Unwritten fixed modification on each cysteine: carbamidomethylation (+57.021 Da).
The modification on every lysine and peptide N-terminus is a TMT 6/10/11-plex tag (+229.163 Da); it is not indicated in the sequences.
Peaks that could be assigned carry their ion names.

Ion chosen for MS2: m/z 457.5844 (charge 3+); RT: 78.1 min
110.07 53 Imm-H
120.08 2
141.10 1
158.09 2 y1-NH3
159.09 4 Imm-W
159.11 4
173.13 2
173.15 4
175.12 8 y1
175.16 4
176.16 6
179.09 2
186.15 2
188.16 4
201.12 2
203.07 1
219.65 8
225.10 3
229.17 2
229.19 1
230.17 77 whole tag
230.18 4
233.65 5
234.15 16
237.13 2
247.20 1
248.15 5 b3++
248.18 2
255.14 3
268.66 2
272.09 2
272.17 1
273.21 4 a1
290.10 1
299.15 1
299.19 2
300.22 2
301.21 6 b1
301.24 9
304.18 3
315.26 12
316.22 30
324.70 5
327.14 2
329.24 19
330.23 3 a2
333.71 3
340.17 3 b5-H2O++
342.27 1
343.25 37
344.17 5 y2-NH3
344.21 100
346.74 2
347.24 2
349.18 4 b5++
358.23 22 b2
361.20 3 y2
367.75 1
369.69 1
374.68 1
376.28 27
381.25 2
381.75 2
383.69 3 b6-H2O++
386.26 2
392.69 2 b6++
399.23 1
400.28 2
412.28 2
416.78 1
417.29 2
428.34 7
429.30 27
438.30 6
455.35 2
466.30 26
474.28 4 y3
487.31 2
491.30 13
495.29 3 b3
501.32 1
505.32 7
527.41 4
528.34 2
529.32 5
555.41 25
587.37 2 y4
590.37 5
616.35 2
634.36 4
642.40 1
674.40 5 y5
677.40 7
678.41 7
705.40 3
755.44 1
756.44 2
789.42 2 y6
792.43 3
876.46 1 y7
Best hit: AGHSDSLLWR - very high
Formula: C58[13C]4H96N17[15N]O17
Precursor error: +0.6 ppm
Matched intensity: 30%
Cleavages seen: 9 of 9
Protein: CLN8 transmembrane ER and ERGIC protein (CLN8, A0A8D0S4V8)
Neutral mass: 1369.731 Da
Order taken from the database: none

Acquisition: Taxon: Sus scrofa domesticus. Conditions of this sample: material: lung tissue; tmt mix: control and hydrogen sulfide inhalation lung samples; fraction: fraction 4. Proteins were proteolysed with trypsin. These are HCD spectra acquired on Orbitrap Fusion Lumos.